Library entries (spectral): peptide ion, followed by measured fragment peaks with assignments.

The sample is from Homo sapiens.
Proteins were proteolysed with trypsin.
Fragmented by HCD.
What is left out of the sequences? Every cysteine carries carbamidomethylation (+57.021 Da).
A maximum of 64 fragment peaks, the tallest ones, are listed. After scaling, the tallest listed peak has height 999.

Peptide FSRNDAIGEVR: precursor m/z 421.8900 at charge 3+
114.96	11	?
120.08	329	imm. F
120.09	18	?
128.03	13	?
129.10	28	?
136.08	36	?
149.03	31	?
158.09	18	y1-NH3+
171.11	19	int. IG
175.12	151	y1+
187.07	24	int. DA
228.71	16	?
239.21	16	?
249.12	23	?
257.16	39	y2-NH3+
264.16	20	?
274.19	418	y2+
275.38	17	?
281.11	19	?
286.17	17	?
299.78	18	?
310.65	119	b5++
323.16	28	?
323.65	72	?
332.17	295	?
358.19	20	int. SRN
367.35	17	?
380.20	18	y7++
380.70	21	?
386.33	19	?
388.71	36	?
403.23	71	y3+
410.67	21	?
443.23	41	y4-NH3+
460.25	999	y4+
460.32	38	?
473.22	108	int. SRND
496.27	35	?
511.26	20	?
544.25	118	?
558.80	150	y10++
559.30	155	y10++ isotope
570.33	22	?
573.34	317	y5+
620.28	463	b5+
644.38	25	y6+
657.34	29	?
691.32	695	b6+
708.19	37	?
1077.10	29	?
Probability correct: 0.99